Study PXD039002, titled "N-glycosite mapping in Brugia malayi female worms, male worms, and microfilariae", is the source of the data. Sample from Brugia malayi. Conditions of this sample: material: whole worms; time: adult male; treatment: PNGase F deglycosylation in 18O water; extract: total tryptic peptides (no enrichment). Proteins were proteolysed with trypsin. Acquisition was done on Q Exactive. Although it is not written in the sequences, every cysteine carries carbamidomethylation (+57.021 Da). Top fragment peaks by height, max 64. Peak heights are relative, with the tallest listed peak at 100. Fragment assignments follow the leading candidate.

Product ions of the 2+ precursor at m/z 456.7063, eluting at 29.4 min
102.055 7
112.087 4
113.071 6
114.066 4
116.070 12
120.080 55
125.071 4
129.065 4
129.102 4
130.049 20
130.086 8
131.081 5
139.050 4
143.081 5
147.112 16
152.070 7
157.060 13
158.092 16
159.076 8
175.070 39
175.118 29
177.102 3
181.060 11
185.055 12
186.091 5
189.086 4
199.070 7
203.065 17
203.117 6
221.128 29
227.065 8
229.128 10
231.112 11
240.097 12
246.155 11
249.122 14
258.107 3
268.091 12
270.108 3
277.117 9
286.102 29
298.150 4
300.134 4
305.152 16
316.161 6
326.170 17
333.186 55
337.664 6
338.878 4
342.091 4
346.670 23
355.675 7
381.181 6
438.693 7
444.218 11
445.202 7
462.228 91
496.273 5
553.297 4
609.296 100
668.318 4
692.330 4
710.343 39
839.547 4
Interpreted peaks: 102.055: imm E, 112.087: imm R-NH3, 120.080: imm F, 131.081: internal SA-CO, 158.092: y1-NH3, 159.076: internal SA, 175.070: a2, 175.118: y1, 185.055: b2-H2O, 189.086: internal ST, 203.065: b2, 221.128: internal TF-CO, 229.128: y2-NH3, 231.112: internal TF-H2O, 246.155: y2, 249.122: internal TF, 277.117: internal FE, 286.102: b3-H2O, 305.152: y5^2+, 316.161: y3-NH3, 333.186: y3, 346.670: y6-H2O^2+, 355.675: y6^2+, 444.218: y4-H2O, 445.202: y4-NH3, 462.228: y4, 609.296: y5, 692.330: y6-H2O, 710.343: y6
Match: DSTFESAR
Conf.: confident, 99%
Alternative assignments: none close
Chemical formula: C37H57N11O16
Intensity explained: 73%
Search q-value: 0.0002
Order not shown by the fragments: D1-S2